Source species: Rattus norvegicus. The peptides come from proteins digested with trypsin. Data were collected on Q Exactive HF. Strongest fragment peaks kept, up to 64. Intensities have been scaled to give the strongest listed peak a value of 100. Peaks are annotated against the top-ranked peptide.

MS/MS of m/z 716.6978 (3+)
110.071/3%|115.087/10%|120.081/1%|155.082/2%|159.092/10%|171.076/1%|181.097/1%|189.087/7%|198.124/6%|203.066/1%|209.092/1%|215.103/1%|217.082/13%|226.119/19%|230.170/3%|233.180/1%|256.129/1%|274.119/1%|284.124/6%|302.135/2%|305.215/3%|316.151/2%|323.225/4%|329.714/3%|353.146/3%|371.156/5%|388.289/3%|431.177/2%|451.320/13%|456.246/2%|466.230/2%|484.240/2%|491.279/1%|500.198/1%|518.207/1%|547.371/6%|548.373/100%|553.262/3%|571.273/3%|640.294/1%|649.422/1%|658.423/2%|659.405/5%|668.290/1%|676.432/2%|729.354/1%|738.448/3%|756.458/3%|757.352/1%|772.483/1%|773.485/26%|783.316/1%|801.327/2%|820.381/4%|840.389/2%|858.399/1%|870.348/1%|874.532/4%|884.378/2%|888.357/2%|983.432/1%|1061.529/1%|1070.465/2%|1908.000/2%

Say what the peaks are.
451.320 y1, 548.373 y2, 676.432 y3, 773.485 y4, 874.532 y5, 217.082 b2, 316.151 b3, 431.177 b4, 518.207 b5, 801.327 b8, 888.357 b9, 658.423 y3-18, 659.405 y3-17, 756.458 y4-17, 500.198 b5-18, 783.316 b8-18, 870.348 b9-18, 983.432 b10-18, 1070.465 b11-18, 189.087 a2, 155.082 internal PG, 198.124 internal PQ-28, 203.066 internal DS, 215.103 internal VD, 226.119 internal PQ, 274.119 internal SW, 284.124 internal PGE, 302.135 internal VDS, 371.156 internal SPGE, 484.240 internal PGESL, 571.273 internal PGESLS, 159.092 W immonium, 305.215 intact tag

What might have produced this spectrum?
SEVDSPGESLSWTPQPK(+304.21)
Match probability: 99%

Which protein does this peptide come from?
KIAA1671 homolog (Kiaa1671, A0A0G2JZ88), residues 1704 to 1720.